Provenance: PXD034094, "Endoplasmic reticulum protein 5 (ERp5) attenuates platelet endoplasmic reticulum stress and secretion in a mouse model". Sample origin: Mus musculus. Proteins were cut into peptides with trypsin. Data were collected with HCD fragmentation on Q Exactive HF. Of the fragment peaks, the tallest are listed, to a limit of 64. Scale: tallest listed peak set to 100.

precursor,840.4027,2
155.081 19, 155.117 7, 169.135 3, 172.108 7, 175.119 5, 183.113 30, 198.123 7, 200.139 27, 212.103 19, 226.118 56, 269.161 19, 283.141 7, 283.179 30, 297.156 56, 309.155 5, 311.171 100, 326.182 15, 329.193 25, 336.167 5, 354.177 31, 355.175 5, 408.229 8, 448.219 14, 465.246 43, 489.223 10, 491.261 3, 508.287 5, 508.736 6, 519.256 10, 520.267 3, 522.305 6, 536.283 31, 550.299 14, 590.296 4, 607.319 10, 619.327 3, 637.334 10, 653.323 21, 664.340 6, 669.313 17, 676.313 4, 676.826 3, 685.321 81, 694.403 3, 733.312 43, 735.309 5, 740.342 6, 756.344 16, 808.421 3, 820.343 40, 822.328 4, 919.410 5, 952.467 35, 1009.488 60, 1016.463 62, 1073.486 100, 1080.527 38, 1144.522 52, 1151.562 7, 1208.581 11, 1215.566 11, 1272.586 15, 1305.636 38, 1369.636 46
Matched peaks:
  175.119 y(1) +R
  329.193 y(3) +PG
  489.223 y(4) +C[+57.0215]
  733.312 y(6) +PM[+15.9949]
  820.343 y(7) +S
  919.410 y(8) +V
  1016.463 y(9) +P
  508.736 y(9)++
  1073.486 y(10) +G
  1144.522 y(11) +A
  1215.566 y(12) +A
  1272.586 y(13) +G
  1369.636 y(14) +P
  685.321 y(14)++
  183.113 b(2) +[+26.0157]-VG
  311.171 b(3) +Q
  465.246 b(5) +PG
  536.283 b(6) +A
  607.319 b(7) +A
  664.340 b(8) +G
  669.313 y(6)-CH4SO
  756.344 y(7)-CH4SO
  952.467 y(9)-CH4SO
  1009.488 y(10)-CH4SO
  1080.527 y(11)-CH4SO
  1151.562 y(12)-CH4SO
  1208.581 y(13)-CH4SO
  1305.636 y(14)-CH4SO
  653.323 y(14)-CH4SO++
  676.313 y(14)-H2O++
  740.342 y(15)-H2O++
  448.219 b(5)-NH3
  519.256 b(6)-NH3
  590.296 b(7)-NH3
  155.117 a(2)
  283.179 a(3)
  508.287 a(6)
  155.081 PG internal
  198.123 QP-CO internal
  226.118 QP internal
  283.141 GQP internal
  297.156 PGAA internal
  354.177 QPGA internal
Plausible peptides:
#1 [+26.0157]-VGQPGAAGPVSPM[+15.9949]C[+57.0215]PGR (moderate, 80%)
Neutral mass: 1678.791 Da